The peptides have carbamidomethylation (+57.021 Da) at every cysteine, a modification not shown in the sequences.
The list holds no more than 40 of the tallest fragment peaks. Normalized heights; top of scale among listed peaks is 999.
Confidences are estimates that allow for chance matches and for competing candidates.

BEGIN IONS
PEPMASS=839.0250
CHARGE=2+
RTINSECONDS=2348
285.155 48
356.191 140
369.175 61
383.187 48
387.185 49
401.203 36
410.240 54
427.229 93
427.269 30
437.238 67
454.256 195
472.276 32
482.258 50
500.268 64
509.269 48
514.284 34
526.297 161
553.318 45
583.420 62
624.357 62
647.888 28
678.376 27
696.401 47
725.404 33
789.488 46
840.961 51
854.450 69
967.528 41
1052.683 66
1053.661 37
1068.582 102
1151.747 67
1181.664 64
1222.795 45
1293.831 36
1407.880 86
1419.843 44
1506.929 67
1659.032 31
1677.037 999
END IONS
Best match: VAVNAAVALERPLLIK (confidence 99%)
Modified residues: none
Theoretical neutral mass: 1676.0349 Da
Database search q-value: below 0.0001
Protein: ATP-dependent protease subunit (CCNA_01522, A0A0H3C7K1)
Position in protein: 19-34
Taxon: Caulobacter vibrioides
Marked peaks:
AVN internal: 285.16
AVNA internal: 356.19
b(6)-NH3: 509.27
b(6): 526.30
y(5): 583.42
b(8): 696.40
y(15)++: 789.49
y(9): 1052.68
y(10): 1151.75
y(11): 1222.80
y(12): 1293.83
y(13): 1407.88
y(14): 1506.93
precursor: 1677.04

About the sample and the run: The analysed material came from Caulobacter vibrioides NA1000. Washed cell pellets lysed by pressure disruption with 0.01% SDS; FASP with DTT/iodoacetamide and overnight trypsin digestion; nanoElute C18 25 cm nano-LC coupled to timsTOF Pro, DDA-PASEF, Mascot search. Recorded for this sample: strain: NA1000; material: whole cells. Digestion protease: trypsin. Instrument = timsTOF Pro.